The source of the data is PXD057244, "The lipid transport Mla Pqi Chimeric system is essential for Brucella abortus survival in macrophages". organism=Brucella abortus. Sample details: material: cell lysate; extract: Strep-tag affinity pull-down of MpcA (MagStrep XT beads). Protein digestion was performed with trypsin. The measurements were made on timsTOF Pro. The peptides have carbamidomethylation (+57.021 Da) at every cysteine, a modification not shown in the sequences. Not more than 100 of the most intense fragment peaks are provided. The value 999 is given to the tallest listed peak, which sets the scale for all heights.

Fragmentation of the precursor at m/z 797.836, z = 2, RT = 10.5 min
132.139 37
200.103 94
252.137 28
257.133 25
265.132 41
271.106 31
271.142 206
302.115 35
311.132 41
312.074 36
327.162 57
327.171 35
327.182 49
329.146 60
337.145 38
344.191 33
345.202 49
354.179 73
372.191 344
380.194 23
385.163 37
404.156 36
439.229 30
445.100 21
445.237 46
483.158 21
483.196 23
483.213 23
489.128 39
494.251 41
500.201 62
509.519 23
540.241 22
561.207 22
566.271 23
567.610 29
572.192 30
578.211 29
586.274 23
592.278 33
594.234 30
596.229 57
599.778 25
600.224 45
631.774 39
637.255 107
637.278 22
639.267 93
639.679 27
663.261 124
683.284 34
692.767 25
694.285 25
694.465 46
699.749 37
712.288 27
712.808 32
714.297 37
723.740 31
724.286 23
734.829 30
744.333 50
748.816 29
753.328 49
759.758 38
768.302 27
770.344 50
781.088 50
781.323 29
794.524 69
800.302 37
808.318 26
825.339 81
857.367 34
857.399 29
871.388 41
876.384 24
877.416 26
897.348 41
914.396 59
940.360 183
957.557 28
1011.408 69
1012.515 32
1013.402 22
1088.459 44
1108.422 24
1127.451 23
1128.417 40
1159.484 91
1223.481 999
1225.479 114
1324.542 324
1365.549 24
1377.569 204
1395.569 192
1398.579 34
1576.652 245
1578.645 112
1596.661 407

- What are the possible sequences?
  AQATPDADTSGM[Oxidation]EER [0.99]

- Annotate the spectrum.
  200.10 -> b2, 271.14 -> b3, 344.19 -> a4, 354.18 -> b4-H2O, 372.19 -> b4, 500.20 -> internal PDADT, 637.26 -> y5, 724.29 -> y6, 770.34 -> b8, 808.32 -> y7-NH3, 825.34 -> y7, 871.39 -> b9, 940.36 -> y8, 1011.41 -> y9, 1108.42 -> y10-H2O, 1159.48 -> y11-CH4SO, 1223.48 -> y11, 1324.54 -> y12, 1377.57 -> y13-H2O, 1395.57 -> y13

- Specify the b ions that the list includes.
  b2, b3, b4, b8 and b9.

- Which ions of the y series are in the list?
  y5, y6, y7, y8, y9, y11, y12 and y13.

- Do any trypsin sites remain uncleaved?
  Zero.